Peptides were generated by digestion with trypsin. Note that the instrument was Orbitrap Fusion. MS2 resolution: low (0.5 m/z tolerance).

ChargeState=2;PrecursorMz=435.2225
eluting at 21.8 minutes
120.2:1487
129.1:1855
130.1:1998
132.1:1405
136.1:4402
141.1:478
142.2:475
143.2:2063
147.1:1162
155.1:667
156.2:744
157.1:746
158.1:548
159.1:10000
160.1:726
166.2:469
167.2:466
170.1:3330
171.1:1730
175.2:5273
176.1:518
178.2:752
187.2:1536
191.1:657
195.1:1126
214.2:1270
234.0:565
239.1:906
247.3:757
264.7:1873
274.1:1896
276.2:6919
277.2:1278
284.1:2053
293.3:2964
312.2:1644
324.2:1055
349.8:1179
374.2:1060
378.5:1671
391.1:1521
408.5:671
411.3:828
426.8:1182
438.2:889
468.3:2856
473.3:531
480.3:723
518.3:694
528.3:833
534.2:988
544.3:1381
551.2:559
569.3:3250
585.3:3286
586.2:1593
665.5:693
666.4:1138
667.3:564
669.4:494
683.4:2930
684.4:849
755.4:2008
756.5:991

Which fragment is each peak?
y5-18^2 at 276.2; y1 at 175.2; y5 at 569.3; y6 at 683.4; y4 at 468.3; b2-17 at 284.1; y2 at 312.2; y6-17 at 666.4; a3 at 374.2; y6 isotope at 684.4; y3 at 411.3; y1-18 at 157.1; y6-18 at 665.5

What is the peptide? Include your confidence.
1. WNTGVHR, 0.99